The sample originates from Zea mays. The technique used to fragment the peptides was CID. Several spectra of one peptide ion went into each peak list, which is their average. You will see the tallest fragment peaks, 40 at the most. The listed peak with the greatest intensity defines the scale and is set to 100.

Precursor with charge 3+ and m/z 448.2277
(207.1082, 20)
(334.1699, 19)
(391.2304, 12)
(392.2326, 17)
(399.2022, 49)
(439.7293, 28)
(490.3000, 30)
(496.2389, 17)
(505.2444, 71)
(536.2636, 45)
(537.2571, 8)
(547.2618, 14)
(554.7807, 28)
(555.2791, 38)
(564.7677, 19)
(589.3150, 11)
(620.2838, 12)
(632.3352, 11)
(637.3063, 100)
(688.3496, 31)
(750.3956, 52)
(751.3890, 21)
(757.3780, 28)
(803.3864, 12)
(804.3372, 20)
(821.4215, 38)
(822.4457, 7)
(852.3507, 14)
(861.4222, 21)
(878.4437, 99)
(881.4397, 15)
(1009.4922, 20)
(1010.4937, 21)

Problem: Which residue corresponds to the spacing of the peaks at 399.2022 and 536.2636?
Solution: The spacing of 137.0614 matches histidine (H), whose residue mass is 137.0589.

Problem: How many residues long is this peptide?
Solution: It has 12 residues.

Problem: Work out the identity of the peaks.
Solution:
m/z 399.2022: y3 +HSR
m/z 536.2636: y4 +H
m/z 637.3063: y5 +T
m/z 750.3956: y6 +L
m/z 821.4215: y7 +A
m/z 878.4437: y8 +G
m/z 439.7293: y8++
m/z 1009.4922: y9 +M
m/z 505.2444: y9++
m/z 554.7807: y10++ +V
m/z 334.1699: b3 +SFV
m/z 620.2838: y5-NH3
m/z 861.4222: y8-NH3
m/z 496.2389: y9-H2O++
m/z 688.3496: b7-H2O
m/z 207.1082: a2
m/z 555.2791: y10++ 13C
m/z 751.3890: y6 13C
m/z 1010.4937: y9 13C

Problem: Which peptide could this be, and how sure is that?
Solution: SFVMGALTHHSR
Confidence: 0.99
Competing matches: nothing close

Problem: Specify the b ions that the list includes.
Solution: b3.